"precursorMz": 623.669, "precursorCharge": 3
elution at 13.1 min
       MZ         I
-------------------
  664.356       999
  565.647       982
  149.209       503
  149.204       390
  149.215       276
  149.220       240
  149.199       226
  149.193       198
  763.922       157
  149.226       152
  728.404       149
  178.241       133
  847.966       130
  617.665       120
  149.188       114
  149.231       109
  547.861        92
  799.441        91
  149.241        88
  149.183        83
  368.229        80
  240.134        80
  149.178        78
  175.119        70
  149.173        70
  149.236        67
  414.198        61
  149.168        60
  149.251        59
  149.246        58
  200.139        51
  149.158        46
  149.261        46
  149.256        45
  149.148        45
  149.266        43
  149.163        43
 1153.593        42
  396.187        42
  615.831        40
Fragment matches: y1 (175.119), y12++ (615.831), y13++ (664.356), y14++ (728.404), y15++ (763.922), y16++ (799.441), y17++ (847.966), y17+++ (565.647), b5 (414.198), b5-H2O (396.187), precursor-H2O+++ (617.665), PAA internal (240.134), PAAK internal (368.229)
Top hit: SSPAAKPGSTPSRPSSAKR
Certainty: high, 90%
Could also be: -
PTMs: none; Formula: C77H133N27O27; Monoisotopic mass: 1867.9864 Da; Share of listed intensity explained: 47%; Bonds covered: 7 of 18; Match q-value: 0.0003; Protein's organism: Homo sapiens; Residues whose order the peaks leave open: G8-K18

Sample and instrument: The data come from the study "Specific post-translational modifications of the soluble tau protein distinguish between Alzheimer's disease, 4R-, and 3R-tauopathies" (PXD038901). Species of origin: Homo sapiens. Sarkosyl fractionation of cortex; soluble tau immunoprecipitated (HJ8.7), insoluble pellet urea-solubilised; trypsin digestion; nanoLC C18, Orbitrap Fusion Lumos, DDA HCD for PTMs and SureQuant PRM with AQUA peptides for isoforms. Sample conditions: material: post mortem brain cortex. The digesting enzyme was trypsin. Mass spectrometer: Orbitrap Fusion Lumos. Fragmentation method: HCD.